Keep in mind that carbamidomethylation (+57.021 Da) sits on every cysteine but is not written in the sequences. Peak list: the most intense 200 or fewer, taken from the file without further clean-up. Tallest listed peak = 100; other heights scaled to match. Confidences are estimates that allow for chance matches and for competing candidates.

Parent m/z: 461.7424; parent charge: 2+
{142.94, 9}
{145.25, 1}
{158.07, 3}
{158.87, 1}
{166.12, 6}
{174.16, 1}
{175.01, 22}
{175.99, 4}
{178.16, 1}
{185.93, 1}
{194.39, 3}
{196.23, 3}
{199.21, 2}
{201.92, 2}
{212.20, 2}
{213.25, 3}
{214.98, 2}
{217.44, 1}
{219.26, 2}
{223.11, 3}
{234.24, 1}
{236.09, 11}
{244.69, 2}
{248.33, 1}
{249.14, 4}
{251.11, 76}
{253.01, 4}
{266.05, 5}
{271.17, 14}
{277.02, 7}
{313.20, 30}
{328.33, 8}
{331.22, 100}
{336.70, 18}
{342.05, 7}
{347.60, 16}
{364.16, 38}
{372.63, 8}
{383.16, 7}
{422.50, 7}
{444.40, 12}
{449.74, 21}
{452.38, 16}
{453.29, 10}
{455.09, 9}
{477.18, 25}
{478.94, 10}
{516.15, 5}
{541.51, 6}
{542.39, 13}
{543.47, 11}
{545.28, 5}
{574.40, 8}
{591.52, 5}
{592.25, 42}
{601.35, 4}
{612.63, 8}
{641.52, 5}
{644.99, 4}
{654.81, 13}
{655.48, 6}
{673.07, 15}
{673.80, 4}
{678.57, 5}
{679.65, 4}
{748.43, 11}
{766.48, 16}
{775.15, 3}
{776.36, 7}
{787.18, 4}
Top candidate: SM[Dioxidation]IIDRR
Estimated probability: 0.90
Could also be: none in contention
Error: +0.1 ppm; Intensity explained: 52%; Backbone bonds with an ion: 5 of 6; Protein match: Plectin (PLEC, Q15149); Location: 4329-4335; Organism: Homo sapiens
Marked peaks:
mz,ion
158.07,y1-NH3
175.01,y1
223.11,a2
251.11,b2
271.17,y4-H2O 2+
313.20,y2-H2O
331.22,y2
336.70,y5 2+
364.16,b3
477.18,b4
592.25,b5
655.48,y5-NH3
748.43,b6

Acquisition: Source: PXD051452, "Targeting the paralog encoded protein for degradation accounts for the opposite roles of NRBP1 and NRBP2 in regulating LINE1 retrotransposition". Sample: Homo sapiens. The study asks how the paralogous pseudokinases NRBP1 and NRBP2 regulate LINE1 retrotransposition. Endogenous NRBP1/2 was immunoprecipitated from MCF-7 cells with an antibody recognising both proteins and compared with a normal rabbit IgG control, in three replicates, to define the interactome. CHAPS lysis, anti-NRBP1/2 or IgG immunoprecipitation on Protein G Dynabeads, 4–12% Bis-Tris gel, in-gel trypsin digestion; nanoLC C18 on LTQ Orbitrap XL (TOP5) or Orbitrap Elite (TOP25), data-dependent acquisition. Conditions of this sample: strain: MCF-7; material: cells; extract: immunoprecipitate, in-gel trypsin digest. Digestion enzyme: trypsin. The fragment scans are low resolution (about ±0.5 m/z).